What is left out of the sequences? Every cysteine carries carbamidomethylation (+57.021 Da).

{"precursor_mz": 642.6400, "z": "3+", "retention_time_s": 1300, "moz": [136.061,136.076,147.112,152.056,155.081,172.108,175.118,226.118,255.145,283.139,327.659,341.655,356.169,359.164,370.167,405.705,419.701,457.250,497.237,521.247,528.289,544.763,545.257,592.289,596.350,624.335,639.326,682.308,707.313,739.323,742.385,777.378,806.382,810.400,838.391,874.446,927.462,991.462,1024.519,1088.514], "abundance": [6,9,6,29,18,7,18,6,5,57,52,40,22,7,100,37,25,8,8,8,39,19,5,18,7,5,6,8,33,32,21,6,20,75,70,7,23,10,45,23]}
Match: SRDWHGVPGQVDAAM(ox)AGR (0.99)
Modifications: oxidation on M15; Molecular formula: C80H124N28O26S; Calculated mass: 1924.8962 Da; Bonds covered: 11 of 17; Protein match: Vitronectin (VTN, P04004); Position in protein: 336-353; Species: Homo sapiens; Neutral mass: 1924.898 Da; Order taken from the database: S1-D3, G9-Q10, A14-G17
Ions assigned:
155.081  int. PG
175.118  y1
283.139  int. PGQ
341.655  b5^2
359.164  b3
370.167  b6^2
419.701  b7^2
457.250  y5-CH4SO
497.237  int. PGQVD
521.247  y5
528.289  y6-CH4SO
544.763  y11^2
545.257  b4
592.289  y6
682.308  b5
707.313  y7
739.323  b6
742.385  y8-CH4SO
806.382  y8
810.400  a7
838.391  b7
927.462  y10-CH4SO
991.462  y10
1024.519  y11-CH4SO
1088.514  y11

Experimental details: This one is from Homo sapiens. Conditions of this sample: material: lung tissue; clinical group: adjacent non-tumor lung; method: label-free LC-MS/MS, Q Exactive, basic reversed-phase fractionation; fraction: bRPLC fraction 05. Fragmentation = HCD.